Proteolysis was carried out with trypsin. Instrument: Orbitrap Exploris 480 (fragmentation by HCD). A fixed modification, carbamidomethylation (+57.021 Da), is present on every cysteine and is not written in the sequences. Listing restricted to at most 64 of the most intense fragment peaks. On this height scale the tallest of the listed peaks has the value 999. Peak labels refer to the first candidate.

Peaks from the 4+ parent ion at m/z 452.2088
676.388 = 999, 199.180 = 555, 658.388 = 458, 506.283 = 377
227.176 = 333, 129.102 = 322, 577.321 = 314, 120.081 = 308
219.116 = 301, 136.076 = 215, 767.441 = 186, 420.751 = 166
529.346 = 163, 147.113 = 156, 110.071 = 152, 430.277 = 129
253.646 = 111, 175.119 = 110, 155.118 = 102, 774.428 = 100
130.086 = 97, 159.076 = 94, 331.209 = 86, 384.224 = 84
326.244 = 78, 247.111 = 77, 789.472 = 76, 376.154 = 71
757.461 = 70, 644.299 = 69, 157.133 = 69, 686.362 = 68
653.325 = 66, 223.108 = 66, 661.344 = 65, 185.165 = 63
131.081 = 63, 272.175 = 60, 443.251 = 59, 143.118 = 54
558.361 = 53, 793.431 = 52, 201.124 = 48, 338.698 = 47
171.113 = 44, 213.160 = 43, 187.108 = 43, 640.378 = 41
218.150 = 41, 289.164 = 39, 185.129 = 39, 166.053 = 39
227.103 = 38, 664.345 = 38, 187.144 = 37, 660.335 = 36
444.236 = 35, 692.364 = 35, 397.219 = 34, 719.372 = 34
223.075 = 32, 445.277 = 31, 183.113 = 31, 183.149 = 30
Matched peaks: nothing assigned
Sequences that fit: no reliable match
Precursor neutral mass: 1804.806 Da